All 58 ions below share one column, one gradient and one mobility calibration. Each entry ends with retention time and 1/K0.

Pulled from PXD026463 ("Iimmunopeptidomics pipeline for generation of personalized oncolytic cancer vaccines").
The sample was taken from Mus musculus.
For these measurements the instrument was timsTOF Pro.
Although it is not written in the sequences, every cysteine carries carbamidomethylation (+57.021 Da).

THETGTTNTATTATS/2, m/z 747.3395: 9.2 min, 1/K0 1.015
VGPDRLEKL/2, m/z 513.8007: 10.4 min, 1/K0 0.868
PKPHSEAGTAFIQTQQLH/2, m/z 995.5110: 10.3 min, 1/K0 1.212
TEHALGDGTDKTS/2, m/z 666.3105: 8.8 min, 1/K0 0.927
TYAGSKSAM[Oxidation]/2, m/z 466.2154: 0.1 min, 1/K0 0.802
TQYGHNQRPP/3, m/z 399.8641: 4.0 min, 1/K0 0.766
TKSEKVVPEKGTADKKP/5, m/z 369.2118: 3.7 min, 1/K0 0.744
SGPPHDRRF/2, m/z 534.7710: 3.8 min, 1/K0 0.888
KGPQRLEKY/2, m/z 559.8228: 4.0 min, 1/K0 0.889
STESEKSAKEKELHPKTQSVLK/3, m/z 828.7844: 9.5 min, 1/K0 1.065
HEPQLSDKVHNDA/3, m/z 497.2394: 9.6 min, 1/K0 0.810
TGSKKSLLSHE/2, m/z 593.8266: 3.9 min, 1/K0 0.934
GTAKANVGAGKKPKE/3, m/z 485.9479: 0.9 min, 1/K0 0.842
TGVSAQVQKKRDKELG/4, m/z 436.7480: 9.4 min, 1/K0 0.757
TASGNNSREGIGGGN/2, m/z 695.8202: 3.8 min, 1/K0 0.956
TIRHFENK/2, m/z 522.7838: 3.3 min, 1/K0 0.883
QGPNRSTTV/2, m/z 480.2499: 8.6 min, 1/K0 0.805
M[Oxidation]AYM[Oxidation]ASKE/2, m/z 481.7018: 3.4 min, 1/K0 0.804
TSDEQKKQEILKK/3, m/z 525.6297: 3.6 min, 1/K0 0.806
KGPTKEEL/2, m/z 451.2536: 4.5 min, 1/K0 0.813
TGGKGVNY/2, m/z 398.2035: 6.6 min, 1/K0 0.736
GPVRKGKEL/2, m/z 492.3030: 3.2 min, 1/K0 0.859
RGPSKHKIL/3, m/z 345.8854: 3.4 min, 1/K0 0.718
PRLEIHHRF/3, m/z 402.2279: 10.0 min, 1/K0 0.748
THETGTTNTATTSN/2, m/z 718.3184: 3.2 min, 1/K0 0.995
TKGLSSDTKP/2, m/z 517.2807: 8.8 min, 1/K0 0.862
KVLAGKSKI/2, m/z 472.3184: 4.0 min, 1/K0 0.854
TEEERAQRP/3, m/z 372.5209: 2.6 min, 1/K0 0.713
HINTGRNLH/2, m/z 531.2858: 3.4 min, 1/K0 0.880
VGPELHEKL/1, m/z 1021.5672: 10.3 min, 1/K0 0.782
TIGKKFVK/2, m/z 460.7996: 8.8 min, 1/K0 0.843
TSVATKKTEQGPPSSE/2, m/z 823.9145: 9.3 min, 1/K0 1.104
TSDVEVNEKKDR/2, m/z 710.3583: 3.3 min, 1/K0 1.031
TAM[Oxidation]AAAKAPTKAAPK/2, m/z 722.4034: 3.7 min, 1/K0 1.071
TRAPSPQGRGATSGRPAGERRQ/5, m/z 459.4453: 3.6 min, 1/K0 0.816
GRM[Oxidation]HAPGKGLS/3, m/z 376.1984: 1.6 min, 1/K0 0.763
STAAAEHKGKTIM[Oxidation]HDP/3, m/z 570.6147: 3.3 min, 1/K0 0.863
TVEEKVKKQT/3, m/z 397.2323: 3.5 min, 1/K0 0.753
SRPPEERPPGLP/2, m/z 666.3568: 10.3 min, 1/K0 0.953
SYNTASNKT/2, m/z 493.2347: 0.1 min, 1/K0 0.824
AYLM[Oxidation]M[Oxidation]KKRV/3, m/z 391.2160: 8.4 min, 1/K0 0.734
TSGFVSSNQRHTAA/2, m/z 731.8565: 9.5 min, 1/K0 1.055
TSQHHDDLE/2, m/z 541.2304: 0.2 min, 1/K0 0.863
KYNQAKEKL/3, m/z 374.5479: 3.5 min, 1/K0 0.760
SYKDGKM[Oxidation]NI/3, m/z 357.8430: 9.0 min, 1/K0 0.708
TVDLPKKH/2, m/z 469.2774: 5.8 min, 1/K0 0.834
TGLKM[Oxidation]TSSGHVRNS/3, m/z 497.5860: 3.3 min, 1/K0 0.843
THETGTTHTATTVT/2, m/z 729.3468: 9.1 min, 1/K0 1.012
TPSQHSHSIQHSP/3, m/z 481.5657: 3.4 min, 1/K0 0.747
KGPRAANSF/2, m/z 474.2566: 8.8 min, 1/K0 0.814
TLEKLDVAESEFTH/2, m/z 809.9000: 10.8 min, 1/K0 1.078
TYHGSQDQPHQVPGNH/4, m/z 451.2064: 9.3 min, 1/K0 0.783
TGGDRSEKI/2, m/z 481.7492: 1.8 min, 1/K0 0.825
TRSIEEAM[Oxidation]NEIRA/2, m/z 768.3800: 10.2 min, 1/K0 1.040
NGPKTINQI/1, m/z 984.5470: 10.2 min, 1/K0 1.050
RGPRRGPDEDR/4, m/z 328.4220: 9.2 min, 1/K0 0.703
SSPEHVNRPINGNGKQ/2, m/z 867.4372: 3.8 min, 1/K0 1.099
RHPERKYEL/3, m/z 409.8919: 5.7 min, 1/K0 0.750